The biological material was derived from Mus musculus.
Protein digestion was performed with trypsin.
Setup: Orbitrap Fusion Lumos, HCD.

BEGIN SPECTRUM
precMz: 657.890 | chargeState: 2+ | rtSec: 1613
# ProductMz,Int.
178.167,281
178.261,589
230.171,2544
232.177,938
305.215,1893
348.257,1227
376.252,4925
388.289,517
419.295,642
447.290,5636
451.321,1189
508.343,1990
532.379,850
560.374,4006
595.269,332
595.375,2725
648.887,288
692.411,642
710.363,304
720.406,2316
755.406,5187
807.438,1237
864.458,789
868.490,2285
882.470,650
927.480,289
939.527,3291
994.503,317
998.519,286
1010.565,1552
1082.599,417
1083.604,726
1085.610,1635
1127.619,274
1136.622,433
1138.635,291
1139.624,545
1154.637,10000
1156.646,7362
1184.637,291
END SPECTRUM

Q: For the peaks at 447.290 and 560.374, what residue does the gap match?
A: Measured gap 113.084 versus residue mass 113.084: a match to leucine or isoleucine (L/I).

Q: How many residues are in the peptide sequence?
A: 7 residues long.

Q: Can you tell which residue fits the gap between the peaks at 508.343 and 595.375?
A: The peaks are 87.032 apart, matching serine (S) with residue mass 87.032.

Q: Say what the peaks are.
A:
- 451.321: y1 +K(+304.21)
- 508.343: y2 +G
- 595.375: y3 +S
- 755.406: y4 +C(+57.02)
- 868.490: y5 +I
- 939.527: y6 +A
- 376.252: b1 +(+304.21)-A
- 447.290: b2 +A
- 560.374: b3 +I
- 720.406: b4 +C(+57.02)
- 807.438: b5 +S
- 864.458: b6 +G
- 348.257: a1
- 419.295: a2
- 532.379: a3
- 692.411: a4
- 648.887: precursor-H2O++
- 305.215: intact tag

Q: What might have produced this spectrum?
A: (+304.21)-AAIC(+57.02)SGK(+304.21) [secure]

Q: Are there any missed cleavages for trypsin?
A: Zero.

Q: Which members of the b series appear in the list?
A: b1, b2, b3, b4, b5 and b6.

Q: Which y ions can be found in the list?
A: y1, y2, y3, y4, y5 and y6.

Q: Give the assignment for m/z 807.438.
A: m/z 807.438 corresponds to b5, i.e. the first 5 residues (AAICS), charge 1+.